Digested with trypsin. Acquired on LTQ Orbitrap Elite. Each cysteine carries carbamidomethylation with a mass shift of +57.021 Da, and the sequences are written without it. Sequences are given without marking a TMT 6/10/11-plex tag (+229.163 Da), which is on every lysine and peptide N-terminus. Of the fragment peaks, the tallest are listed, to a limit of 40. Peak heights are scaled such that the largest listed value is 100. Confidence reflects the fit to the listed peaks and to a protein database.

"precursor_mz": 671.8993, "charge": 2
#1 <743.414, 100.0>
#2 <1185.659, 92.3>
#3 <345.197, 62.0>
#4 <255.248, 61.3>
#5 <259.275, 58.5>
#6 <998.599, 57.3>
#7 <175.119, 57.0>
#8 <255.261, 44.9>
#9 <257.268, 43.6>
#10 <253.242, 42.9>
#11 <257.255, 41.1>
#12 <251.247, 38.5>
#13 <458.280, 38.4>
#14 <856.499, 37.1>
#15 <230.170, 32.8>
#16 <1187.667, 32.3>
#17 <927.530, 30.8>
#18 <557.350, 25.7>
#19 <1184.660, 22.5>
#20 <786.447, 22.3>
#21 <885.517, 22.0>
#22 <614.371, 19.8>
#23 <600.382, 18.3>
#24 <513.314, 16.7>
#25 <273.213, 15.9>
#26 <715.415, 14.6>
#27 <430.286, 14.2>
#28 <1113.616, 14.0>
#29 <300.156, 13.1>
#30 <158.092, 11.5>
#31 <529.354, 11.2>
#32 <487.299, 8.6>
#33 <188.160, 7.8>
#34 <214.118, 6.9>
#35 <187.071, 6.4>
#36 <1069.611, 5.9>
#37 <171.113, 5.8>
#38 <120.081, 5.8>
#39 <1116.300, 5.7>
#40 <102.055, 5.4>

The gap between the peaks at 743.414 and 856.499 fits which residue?
Subtraction gives 113.085, which matches the residue mass of leucine or isoleucine (L/I) (113.084).

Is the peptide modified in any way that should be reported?
No, none.

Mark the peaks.
y1 175.119, y5 487.299, y6 600.382, y8 786.447, y9 885.517, y10 998.599, b1 345.197, b2 458.280, b3 557.350, b4 614.371, b5 743.414, b6 856.499, b7 927.530, b9 1069.611, y1-NH3 158.092, a2 430.286, a3 529.354, a5 715.415, internal-AV 171.113, internal-GE 187.071, internal-AAA 214.118, internal-GEL 300.156, immonium E 102.055, cleaved tag 230.170

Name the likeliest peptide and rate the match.
DLVGELAAAVR - very strong, 99%

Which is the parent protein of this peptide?
alpha-L-fucosidase (MGAL_10B017145, A0A8B6GG04), residues 146 to 156; it is shared, with other genes numbering 1.

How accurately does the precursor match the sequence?
Calculated m/z: 671.8982; error: +1.6 ppm.